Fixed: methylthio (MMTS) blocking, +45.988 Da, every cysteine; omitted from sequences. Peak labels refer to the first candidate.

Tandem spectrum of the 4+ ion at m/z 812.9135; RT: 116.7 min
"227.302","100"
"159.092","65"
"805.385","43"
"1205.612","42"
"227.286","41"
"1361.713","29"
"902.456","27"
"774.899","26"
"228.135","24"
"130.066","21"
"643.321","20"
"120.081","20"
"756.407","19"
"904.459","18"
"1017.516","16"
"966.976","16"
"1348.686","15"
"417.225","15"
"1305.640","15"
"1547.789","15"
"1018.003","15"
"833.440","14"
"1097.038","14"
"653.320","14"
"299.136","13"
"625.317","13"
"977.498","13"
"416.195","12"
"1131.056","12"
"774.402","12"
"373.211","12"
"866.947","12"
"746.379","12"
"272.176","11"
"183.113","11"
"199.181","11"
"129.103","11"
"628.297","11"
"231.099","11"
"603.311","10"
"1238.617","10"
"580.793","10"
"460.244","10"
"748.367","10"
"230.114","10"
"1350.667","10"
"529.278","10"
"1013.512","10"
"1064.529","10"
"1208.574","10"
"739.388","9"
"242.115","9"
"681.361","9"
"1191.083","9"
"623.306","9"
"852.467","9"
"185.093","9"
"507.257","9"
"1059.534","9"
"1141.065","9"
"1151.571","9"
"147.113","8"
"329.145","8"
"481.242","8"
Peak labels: 147.113 (y_1), 748.367 (y_6), 805.385 (y_7), 904.459 (y_8), 1205.612 (y_11), 603.311 (y_11 2+), 1361.713 (y_12), 681.361 (y_12 2+), 1547.789 (y_13), 774.402 (y_13 2+), 866.947 (y_15 2+), 902.456 (y_16 2+), 966.976 (y_17 2+), 228.135 (b_2), 643.321 (b_5), 756.407 (b_6), 129.103 (y_1-H2O), 1131.056 (y_21-H2O 2+), 1238.617 (y_23-NH3 2+), 625.317 (b_5-H2O), 739.388 (b_6-NH3), 852.467 (b_7-NH3), 1013.512 (b_18-H2O 2+), 230.114 (internal TQ), 231.099 (internal TE), 416.195 (internal TQW), 529.278 (internal TQWL), 120.081 (immonium F), 159.092 (immonium W)
Possible identities:
  INTQWLLTSGTTEANAWK(fo)STLVGHDTFTK, probability 0.90
Modifications: formylation on K18; Elemental formula: C145H222N38O47; Calculated monoisotopic mass: 3247.6150 Da; Error: +3.1 ppm; Bond coverage: 13 of 28; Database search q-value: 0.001; Protein: Streptavidin (P22629); Position in protein: 128-156; Organism: Streptomyces avidinii; Neutral mass: 3247.625 Da; Order not shown by the fragments: I1-N2, T3-W5, L7-T12, N15-A16, S19-L21, H24-T28

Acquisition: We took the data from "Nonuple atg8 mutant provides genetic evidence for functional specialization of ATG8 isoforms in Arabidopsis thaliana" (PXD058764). Organism(s): Arabidopsis thaliana. The sample: strain: Col-0; material: seedlings, 7-day-old; extract: streptavidin pull-down of biotinylated proteins, on-bead trypsin digest. Cleavage enzyme: trypsin. Peptides were fragmented with HCD and the spectra were recorded on Orbitrap Exploris 480.